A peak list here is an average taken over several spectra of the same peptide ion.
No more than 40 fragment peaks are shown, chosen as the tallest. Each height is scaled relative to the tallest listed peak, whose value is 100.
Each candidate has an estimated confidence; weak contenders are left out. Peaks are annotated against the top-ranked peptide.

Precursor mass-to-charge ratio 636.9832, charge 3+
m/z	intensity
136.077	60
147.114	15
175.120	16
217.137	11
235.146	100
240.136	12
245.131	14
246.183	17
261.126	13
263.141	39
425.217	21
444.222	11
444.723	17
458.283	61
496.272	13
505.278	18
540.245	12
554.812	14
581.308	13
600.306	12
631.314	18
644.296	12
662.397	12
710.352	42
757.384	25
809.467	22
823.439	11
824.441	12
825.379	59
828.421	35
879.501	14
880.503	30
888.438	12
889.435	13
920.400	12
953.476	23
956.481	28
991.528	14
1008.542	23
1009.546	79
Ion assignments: Y immonium (136.077) | y1 (175.120) | y3 (425.217) | y4 (540.245) | b9++ (600.306) | precursor-NH3+++ (631.314) | b4 (644.296) | y6 (710.352) | b5 (757.384) | y7 (825.379) | b6 (828.421) | y8 (953.476) | b7 (956.481)
Possible sequences: {"WRDWLAQKDGLDSYR": "near certain, 99%"}
Mods: none; Bonds covered: 9 of 14; Source protein: Ribosomal RNA large subunit methyltransferase I (rlmI, P75876); Species: Escherichia coli; Residues the ladder does not order: W1-W4, G10-L11, S13-Y14

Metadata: The sample derives from Escherichia coli. Precursors were fragmented using HCD.